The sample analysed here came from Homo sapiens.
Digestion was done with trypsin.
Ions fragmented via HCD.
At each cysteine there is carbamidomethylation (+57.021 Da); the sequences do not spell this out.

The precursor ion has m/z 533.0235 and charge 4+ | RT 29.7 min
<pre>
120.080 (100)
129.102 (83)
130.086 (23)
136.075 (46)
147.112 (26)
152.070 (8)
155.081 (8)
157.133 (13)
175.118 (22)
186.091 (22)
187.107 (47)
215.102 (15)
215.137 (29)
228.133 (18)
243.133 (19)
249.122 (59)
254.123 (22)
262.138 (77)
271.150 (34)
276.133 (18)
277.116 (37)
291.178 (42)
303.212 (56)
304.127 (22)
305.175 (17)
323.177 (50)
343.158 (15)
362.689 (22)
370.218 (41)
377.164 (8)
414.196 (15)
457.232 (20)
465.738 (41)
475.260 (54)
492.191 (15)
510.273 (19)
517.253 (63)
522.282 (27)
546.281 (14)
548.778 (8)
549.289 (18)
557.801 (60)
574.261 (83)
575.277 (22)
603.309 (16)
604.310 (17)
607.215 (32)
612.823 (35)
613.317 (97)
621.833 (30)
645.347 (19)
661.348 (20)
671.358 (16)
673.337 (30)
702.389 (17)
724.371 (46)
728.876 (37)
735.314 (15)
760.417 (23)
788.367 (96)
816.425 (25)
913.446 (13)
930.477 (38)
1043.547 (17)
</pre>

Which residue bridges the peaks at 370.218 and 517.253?
A gap of 147.035 fits methionine (M) with oxidation, residue mass 147.035.

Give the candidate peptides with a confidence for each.
NRVM[+15.9949]GVDVQALNNQVGDRK (very strong)

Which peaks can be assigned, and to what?
* 147.112 = y(1)
* 303.212 = y(2)
* 475.260 = y(4)
* 702.389 = y(6)
* 816.425 = y(7)
* 930.477 = y(8)
* 465.738 = y(8)++
* 1043.547 = y(9)
* 522.282 = y(9)++
* 557.801 = y(10)++
* 621.833 = y(11)++
* 671.358 = y(12)++
* 728.876 = y(13)++
* 271.150 = b(2)
* 370.218 = b(3)
* 517.253 = b(4)
* 673.337 = b(6)
* 788.367 = b(7)
* 129.102 = y(1)-H2O
* 130.086 = y(1)-NH3
* 913.446 = y(8)-NH3
* 457.232 = y(8)-NH3++
* 549.289 = y(10)-NH3++
* 612.823 = y(11)-H2O++
* 613.317 = y(11)-NH3++
* 254.123 = b(2)-NH3
* 510.273 = b(5)-CH4SO
* 724.371 = b(7)-CH4SO
* 645.347 = a(6)
* 187.107 = internal VD-CO
* 215.102 = internal VD
* 228.133 = internal VQ
* 343.158 = internal DVQ
* 414.196 = internal DVQA

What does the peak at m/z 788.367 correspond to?
What appears at m/z 788.367 is b(7), namely the first 7 residues (NRVMGVD), charge 1+.

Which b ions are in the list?
b2, b3, b4, b6 and b7.